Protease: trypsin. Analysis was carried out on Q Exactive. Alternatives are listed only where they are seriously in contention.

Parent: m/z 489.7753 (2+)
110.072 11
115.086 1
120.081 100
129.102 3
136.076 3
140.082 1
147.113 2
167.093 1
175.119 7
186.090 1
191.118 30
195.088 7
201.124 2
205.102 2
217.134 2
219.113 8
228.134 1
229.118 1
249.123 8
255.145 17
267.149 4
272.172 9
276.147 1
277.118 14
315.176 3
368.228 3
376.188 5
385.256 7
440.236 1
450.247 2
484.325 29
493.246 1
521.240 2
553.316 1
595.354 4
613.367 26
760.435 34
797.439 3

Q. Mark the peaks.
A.
y1 175.119
y2 272.172
y3 385.256
y4 484.325
y5 613.367
y6 760.435
b2 219.113
y2-NH3 255.145
y3-NH3 368.228
y5-H2O 595.354
a2 191.118
internal-EV-CO 201.124
internal-EV 229.118
internal-FE-CO 249.123
internal-FE 277.118
internal-FEV 376.188
F immonium 120.081

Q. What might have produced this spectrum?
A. AFFEVLPR
Certainty: very strong, 99%